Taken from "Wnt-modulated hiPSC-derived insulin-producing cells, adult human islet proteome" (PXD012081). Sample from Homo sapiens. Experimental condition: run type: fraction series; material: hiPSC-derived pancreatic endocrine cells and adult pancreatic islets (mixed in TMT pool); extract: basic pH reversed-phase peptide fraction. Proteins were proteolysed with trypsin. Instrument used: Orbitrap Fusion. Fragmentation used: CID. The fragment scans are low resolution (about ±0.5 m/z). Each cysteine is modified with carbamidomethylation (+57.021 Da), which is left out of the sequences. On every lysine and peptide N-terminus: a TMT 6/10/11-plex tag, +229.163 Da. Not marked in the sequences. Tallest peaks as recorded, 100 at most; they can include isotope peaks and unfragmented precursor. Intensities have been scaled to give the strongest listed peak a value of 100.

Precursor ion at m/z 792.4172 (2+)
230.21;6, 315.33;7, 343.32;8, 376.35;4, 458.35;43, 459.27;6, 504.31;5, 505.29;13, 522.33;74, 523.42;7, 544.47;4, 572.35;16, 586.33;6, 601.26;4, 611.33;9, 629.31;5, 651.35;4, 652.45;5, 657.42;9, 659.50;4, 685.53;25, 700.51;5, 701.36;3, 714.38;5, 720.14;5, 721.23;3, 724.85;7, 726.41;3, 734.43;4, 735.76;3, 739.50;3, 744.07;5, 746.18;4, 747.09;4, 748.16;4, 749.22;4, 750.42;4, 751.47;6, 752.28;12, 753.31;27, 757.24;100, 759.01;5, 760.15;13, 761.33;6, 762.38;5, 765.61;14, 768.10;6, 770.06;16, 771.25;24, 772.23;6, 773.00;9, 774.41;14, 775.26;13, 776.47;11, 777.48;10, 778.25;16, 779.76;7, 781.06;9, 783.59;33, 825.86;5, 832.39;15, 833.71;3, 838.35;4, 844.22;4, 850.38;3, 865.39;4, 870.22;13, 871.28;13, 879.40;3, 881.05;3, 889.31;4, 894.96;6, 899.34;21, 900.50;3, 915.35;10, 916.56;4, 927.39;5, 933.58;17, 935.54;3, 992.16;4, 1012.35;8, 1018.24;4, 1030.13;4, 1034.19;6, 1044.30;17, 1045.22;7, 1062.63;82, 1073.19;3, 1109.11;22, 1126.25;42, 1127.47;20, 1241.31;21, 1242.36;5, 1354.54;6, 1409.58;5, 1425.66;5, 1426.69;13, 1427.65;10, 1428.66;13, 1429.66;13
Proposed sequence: IDNIFTEPYSR
How sure: 99%
Modified residues: only the fixed ones
Monoisotopic mass: 1582.8194 Da
Backbone bonds with an ion: 7 of 10
Taxon: Homo sapiens
Neutral mass: 1582.820 Da
Residues the ladder does not order: P8-R11
Matched peaks:
- 315.33: a1
- 343.32: b1
- 458.35: b2
- 459.27: b2 13C
- 504.31: y4-H2O
- 505.29: y4-NH3
- 522.33: y4
- 523.42: y4 13C
- 544.47: a3
- 572.35: b3
- 651.35: y5
- 657.42: a4
- 685.53: b4
- 734.43: y6-H2O
- 752.28: y6
- 783.59: precursor-H2O++
- 832.39: b5
- 899.34: y7
- 900.50: y7 13C
- 933.58: b6
- 1012.35: y8
- 1062.63: b7
- 1126.25: y9